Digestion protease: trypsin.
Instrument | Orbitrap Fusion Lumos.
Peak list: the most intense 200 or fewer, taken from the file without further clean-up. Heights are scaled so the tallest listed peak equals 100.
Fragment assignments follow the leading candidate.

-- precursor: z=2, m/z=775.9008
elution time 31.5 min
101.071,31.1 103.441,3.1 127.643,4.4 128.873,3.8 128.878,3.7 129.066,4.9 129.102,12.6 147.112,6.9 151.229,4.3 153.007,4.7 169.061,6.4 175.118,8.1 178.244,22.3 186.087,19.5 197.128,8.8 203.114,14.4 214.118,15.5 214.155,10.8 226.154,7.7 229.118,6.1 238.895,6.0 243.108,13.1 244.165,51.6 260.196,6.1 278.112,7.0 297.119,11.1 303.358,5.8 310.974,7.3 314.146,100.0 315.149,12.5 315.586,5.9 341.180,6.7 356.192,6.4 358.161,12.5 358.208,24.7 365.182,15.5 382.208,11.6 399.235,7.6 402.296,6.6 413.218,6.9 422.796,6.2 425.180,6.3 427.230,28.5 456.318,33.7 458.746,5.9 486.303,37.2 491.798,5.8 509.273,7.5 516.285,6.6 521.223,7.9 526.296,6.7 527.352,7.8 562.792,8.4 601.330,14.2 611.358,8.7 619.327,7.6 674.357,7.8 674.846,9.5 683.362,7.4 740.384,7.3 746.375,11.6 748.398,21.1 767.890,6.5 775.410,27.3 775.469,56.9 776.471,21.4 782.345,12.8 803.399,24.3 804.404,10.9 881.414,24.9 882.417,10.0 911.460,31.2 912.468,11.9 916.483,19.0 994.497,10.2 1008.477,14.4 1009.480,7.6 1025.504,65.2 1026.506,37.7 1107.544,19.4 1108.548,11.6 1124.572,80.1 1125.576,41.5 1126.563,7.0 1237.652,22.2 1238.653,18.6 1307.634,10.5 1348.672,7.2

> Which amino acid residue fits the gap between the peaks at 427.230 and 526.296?
Spacing 99.066 -> valine (V), residue mass 99.068.

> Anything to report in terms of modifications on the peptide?
No, there is none to report.

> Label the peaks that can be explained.
* 147.11 = y1
* 244.17 = y2
* 358.21 = y3
* 486.30 = y4
* 601.33 = y5
* 748.40 = y6
* 911.46 = y7
* 1025.50 = y8
* 1124.57 = y9
* 562.79 = y9++
* 1237.65 = y10
* 619.33 = y10++
* 683.36 = y11++
* 740.38 = y12++
* 186.09 = b2
* 314.15 = b3
* 427.23 = b4
* 526.30 = b5
* 803.40 = b7
* 1307.63 = b11
* 129.10 = y1-H2O
* 226.15 = y2-H2O
* 341.18 = y3-NH3
* 1008.48 = y8-NH3
* 1107.54 = y9-NH3
* 674.36 = y11-H2O++
* 674.85 = y11-NH3++
* 169.06 = b2-NH3
* 297.12 = b3-NH3
* 509.27 = b5-NH3
* 399.24 = a4
* 775.41 = a7
* 214.12 = internal VN
* 243.11 = internal NQ
* 278.11 = internal NY
* 356.19 = internal NQI
* 425.18 = internal NYF
* 101.07 = imm Q
* 315.15 = b3 iso1
* 804.40 = b7 iso1
* 912.47 = y7 iso1
* 1009.48 = y8-NH3 iso1
* 1026.51 = y8 iso1
* 1108.55 = y9-NH3 iso1
* 1125.58 = y9 iso1
* 1238.65 = y10 iso1

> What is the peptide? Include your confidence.
ANQIVNYFDKNPK
Match confidence: 99%

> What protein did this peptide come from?
DNA polymerase III subunit delta (holA, A0A2A6EHD0), residues 232 to 244 (not unique: other genes encoding it, 1).